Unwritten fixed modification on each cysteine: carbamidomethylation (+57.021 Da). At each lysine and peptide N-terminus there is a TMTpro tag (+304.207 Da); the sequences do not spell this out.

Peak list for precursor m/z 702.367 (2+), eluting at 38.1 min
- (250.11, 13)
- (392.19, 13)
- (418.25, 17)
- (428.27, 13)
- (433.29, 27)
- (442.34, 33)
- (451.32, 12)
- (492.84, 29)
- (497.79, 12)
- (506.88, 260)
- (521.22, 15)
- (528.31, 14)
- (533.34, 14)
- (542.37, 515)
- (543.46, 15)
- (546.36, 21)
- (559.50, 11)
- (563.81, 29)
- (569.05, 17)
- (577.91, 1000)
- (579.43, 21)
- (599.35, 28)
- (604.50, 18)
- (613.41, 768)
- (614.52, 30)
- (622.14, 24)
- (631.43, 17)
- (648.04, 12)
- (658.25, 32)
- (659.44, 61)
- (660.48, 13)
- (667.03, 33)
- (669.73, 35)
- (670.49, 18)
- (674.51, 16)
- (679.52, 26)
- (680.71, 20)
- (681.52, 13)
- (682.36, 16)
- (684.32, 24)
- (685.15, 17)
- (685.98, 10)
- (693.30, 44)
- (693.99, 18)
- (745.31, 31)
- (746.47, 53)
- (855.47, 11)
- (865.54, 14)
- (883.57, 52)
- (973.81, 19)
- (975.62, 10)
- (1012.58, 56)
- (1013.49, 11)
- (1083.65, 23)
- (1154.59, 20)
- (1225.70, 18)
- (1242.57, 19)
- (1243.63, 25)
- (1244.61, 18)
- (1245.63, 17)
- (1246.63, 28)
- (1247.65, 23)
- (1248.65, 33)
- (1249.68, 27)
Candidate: LQISHEAAAC
Chance of being right: 99%
Mods: only the fixed ones
Monoisotopic mass: 1402.7199 Da
Intensity explained: 76%
Bond coverage: 8 of 9
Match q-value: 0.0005
Taxon: Homo sapiens
Termini: one end was not made by the enzyme
Peaks accounted for: b6++ 506.88, b7++ 542.37, b2 546.36, b8++ 577.91, b9++ 613.41, y6 658.25, b3 659.44, b3 M+1 660.48, parent-H2O++ 693.30, y7 745.31, b4 746.47, b5 883.57, b6 1012.58, b6 M+1 1013.49, b7 1083.65, b8 1154.59

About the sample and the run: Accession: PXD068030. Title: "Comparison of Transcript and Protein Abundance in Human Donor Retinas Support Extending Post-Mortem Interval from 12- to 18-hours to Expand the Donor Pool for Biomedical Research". Sample from Homo sapiens. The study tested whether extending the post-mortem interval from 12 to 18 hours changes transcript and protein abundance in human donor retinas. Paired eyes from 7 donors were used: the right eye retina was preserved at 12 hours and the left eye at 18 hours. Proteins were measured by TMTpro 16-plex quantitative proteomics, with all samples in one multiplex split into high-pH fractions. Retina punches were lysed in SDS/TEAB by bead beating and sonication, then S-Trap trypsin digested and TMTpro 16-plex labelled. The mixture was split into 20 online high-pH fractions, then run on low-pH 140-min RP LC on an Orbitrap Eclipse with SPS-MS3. Experimental condition: material: retina (macular punch inferior to fovea); mixed in multiplex: post-mortem interval 12 h and 18 h, 7 donors; fraction: high pH fraction 21% acetonitrile. Protease: trypsin. Instrument: Orbitrap Eclipse, CID. Fragment tolerance: 0.5 m/z.